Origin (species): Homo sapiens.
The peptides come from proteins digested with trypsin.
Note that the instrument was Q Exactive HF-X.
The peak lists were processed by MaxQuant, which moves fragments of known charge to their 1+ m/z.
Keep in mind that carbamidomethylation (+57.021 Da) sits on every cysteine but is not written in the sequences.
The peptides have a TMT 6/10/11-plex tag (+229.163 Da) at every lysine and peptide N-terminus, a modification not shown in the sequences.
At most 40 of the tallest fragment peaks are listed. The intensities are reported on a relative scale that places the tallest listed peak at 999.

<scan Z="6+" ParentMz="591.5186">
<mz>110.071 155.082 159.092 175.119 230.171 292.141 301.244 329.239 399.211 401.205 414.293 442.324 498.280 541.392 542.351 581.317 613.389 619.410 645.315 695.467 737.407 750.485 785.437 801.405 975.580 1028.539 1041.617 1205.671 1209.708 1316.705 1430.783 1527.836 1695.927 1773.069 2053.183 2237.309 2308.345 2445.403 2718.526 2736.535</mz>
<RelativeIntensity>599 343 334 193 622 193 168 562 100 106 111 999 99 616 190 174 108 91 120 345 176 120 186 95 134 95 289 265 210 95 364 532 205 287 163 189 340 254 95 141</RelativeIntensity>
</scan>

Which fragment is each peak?
- 175.119: y_1
- 619.410: y_3
- 975.580: y_6
- 1205.671: y_8
- 1430.783: y_10
- 1527.836: y_11
- 1695.927: y_13
- 2053.183: y_14
- 2237.309: y_16
- 2308.345: y_17
- 2445.403: y_18
- 2736.535: y_21
- 329.239: b_1
- 442.324: b_2
- 541.392: b_3
- 695.467: b_5
- 1316.705: y_9-NH3
- 2718.526: y_21-H2O
- 301.244: a_1
- 155.082: int PG
- 292.141: int PGH
- 110.071: imm. H
- 230.171: cleaved tag

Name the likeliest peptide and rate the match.
#1 VLVPGIPGHHAAIKPAPPQTEQVESKR - high, 99%

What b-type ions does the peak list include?
b1, b2, b3 and b5.

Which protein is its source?
WD repeat-containing protein 43 (WDR43, Q15061), residues 403 to 429.

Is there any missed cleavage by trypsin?
Number missed: 1, directly after K26.